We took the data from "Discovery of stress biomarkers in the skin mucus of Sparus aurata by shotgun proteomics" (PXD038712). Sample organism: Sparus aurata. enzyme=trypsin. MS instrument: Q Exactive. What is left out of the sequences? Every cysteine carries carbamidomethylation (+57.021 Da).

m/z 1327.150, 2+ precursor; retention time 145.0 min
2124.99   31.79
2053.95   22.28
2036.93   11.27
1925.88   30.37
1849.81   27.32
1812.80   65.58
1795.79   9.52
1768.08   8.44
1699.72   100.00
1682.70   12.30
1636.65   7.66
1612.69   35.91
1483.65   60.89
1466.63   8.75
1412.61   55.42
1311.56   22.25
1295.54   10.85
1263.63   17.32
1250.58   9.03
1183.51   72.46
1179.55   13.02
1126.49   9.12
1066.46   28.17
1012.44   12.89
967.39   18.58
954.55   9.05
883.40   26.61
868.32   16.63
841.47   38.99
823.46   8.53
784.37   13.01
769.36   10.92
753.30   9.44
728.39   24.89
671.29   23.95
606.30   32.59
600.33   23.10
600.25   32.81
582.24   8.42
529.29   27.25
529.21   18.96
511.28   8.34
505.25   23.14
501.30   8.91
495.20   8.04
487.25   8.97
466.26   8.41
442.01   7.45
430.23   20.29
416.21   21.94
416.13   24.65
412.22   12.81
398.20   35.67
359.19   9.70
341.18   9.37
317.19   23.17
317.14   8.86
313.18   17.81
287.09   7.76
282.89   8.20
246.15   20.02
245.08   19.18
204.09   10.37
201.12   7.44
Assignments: 201.12 internal LS; 246.15 y2; 313.18 internal IAQ; 317.19 y3; 359.19 internal SSAI; 398.20 b5-H2O; 416.21 b5; 501.30 a6; 505.25 y5; 511.28 b6-H2O; 529.29 b6; 600.33 b7; 606.30 y6; 728.39 b8; 769.36 y7; 823.46 b9-H2O; 841.47 b9; 883.40 y8; 954.55 b10; 1012.44 y9; 1126.49 y10; 1183.51 y11; 1311.56 y12; 1412.61 y13; 1466.63 y14-NH3; 1483.65 y14; 1612.69 y15; 1682.70 y16-NH3; 1699.72 y16; 1795.79 y17-NH3; 1812.80 y17; 1925.88 y18; 2036.93 y19-NH3; 2053.95 y19; 2124.99 y20
Peptide candidates:
  AVSSAIAQLLSEATQGNENYTGMAAR | 0.99
Chemical formula: C110H181N33O41S | Calculated monoisotopic mass: 2652.2813 Da | Bonds covered: 19 of 25 | Taxon: Sparus aurata | Observed mass: 2652.285 Da